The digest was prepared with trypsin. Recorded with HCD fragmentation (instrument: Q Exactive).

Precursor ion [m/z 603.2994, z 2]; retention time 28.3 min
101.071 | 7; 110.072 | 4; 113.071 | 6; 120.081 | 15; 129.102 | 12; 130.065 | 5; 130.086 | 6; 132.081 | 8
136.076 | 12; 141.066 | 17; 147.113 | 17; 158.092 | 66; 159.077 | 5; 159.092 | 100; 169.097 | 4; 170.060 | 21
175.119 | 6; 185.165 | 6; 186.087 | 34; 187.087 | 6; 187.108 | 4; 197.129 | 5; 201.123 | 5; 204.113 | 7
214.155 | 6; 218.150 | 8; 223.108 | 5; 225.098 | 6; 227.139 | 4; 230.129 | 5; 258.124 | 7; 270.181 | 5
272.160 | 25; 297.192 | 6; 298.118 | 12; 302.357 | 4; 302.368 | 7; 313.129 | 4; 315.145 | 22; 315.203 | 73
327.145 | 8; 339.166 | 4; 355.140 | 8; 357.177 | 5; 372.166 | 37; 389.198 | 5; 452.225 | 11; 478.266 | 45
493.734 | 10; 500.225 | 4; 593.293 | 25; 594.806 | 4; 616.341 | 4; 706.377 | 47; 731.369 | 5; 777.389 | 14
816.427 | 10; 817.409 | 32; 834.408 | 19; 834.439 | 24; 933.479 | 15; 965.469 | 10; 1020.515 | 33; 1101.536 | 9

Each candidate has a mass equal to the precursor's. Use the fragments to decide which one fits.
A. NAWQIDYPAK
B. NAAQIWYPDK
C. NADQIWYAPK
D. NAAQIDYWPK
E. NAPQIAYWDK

Candidate A.

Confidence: near certain
Matched peaks: imm. Q = 101.07; y1-H2O = 129.10; y1-NH3 = 130.09; imm. Y = 136.08; y1 = 147.11; a2 = 158.09; imm. W = 159.09; internal PA = 169.10; b2 = 186.09; y2-NH3 = 201.12; y2 = 218.15; internal AW-CO = 230.13; internal AW = 258.12; y3-H2O = 297.19; internal WQ = 315.15; y3 = 315.20; b3-NH3 = 355.14; internal QID = 357.18; b3 = 372.17; y4 = 478.27; b4 = 500.23; y5 = 593.29; y6 = 706.38; y7-H2O = 816.43; y7-NH3 = 817.41; y7 = 834.44; y8 = 1020.52